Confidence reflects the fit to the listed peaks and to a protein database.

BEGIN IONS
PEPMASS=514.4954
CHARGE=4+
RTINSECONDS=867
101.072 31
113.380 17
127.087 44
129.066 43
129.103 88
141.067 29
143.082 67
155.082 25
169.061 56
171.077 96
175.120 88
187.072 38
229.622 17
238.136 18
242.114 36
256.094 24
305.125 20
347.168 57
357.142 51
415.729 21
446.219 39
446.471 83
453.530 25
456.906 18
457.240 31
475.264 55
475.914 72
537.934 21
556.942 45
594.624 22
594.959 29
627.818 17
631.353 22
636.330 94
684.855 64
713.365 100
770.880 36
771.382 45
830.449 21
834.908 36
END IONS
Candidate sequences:
1. EGSP[Oxidation]GADGPP[Oxidation]GRDGAAGVKGDR (prob. 0.75)
Measured neutral mass: 2053.952 Da
Ions assigned: 175.120 (y1 +R) | 347.168 (y3 +GD) | 475.264 (y4 +K) | 238.136 (y4²⁺) | 631.353 (y6 +GV) | 830.449 (y9 +GAA) | 415.729 (y9²⁺) | 636.330 (y13²⁺) | 684.855 (y14²⁺ +P) | 456.906 (y14³⁺) | 713.365 (y15²⁺ +G) | 475.914 (y15³⁺) | 770.880 (y16²⁺ +D) | 537.934 (y17³⁺ +A) | 834.908 (y18²⁺ +G) | 556.942 (y18³⁺) | 594.624 (y19³⁺ +P[Oxidation]) | 446.219 (y19⁴⁺) | 187.072 (b2 +EG) | 229.622 (y4-NH3²⁺) | 627.818 (y13-NH3²⁺) | 169.061 (b2-H2O) | 256.094 (b3-H2O) | 101.072 (int GA-CO) | 127.087 (int GP-CO) | 129.066 (int GA) | 143.082 (int AA) | 155.082 (int GP) | 171.077 (int P[Oxidation]G) | 242.114 (int P[Oxidation]GA) | 357.142 (int P[Oxidation]GAD) | 446.471 (y19⁴⁺ 13C) | 594.959 (y19³⁺ 13C) | 771.382 (y16²⁺ 13C)

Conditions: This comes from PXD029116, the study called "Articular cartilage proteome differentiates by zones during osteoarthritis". Species of origin: Homo sapiens. Experimental condition: material: articular cartilage; extract: superficial zone. The proteins had been digested by trypsin. The experiment used Q Exactive as its mass spectrometer.